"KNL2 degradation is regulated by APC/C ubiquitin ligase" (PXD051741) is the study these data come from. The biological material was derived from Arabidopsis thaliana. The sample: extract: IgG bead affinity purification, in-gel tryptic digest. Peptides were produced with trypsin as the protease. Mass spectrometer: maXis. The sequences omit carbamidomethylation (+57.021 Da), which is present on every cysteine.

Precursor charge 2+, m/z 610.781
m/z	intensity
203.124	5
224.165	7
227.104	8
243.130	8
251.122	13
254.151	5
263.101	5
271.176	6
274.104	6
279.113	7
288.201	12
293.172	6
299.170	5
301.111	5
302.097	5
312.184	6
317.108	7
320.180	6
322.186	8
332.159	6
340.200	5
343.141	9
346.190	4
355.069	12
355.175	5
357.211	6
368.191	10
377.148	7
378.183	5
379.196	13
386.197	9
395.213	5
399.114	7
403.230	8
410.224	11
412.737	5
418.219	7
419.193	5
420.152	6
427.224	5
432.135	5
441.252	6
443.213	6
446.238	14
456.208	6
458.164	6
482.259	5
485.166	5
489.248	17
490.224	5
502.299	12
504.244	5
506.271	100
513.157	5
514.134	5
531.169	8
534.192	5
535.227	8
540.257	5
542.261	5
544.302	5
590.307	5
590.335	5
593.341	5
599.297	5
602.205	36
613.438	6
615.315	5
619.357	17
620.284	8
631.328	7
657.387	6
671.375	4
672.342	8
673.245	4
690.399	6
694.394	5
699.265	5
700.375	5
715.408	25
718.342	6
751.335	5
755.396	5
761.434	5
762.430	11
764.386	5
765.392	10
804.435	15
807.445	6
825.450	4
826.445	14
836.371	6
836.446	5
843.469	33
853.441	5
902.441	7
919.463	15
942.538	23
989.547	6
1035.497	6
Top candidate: (ac)-GDSDNAIPFSR - 0.99
Modified residues: acetylation on the N-terminus
Formula: C51H77N15O20
Theoretical neutral mass: 1219.5469 Da
Intensity explained: 31%
Cleavages seen: 5 of 10
Marked peaks: 506.271 [y(4)] | 602.205 [b(6)] | 489.248 [y(4)-NH3] | 619.357 [y(5)] | 804.435 [y(7)] | 919.463 [y(8)] | 531.169 [b(5)] | 902.441 [y(8)-NH3] | 399.114 [b(4)-H2O] | 317.108 [internal-SDN] | 332.159 [internal-PFS] | 690.399 [y(6)] | 274.104 [a(3)] | 513.157 [b(5)-H2O] | 432.135 [internal-DSDN] | 299.170 [internal-NAI] | 302.097 [b(3)]
Another precursor seems to contribute: FMVQNVVDLR (2+), giving 288.201 [y(2)] | 378.183 [b(3)] | 403.230 [y(3)] | 502.299 [y(4)] | 620.284 [b(5)] | 715.408 [y(6)] | 843.469 [y(7)] | 942.538 [y(8)]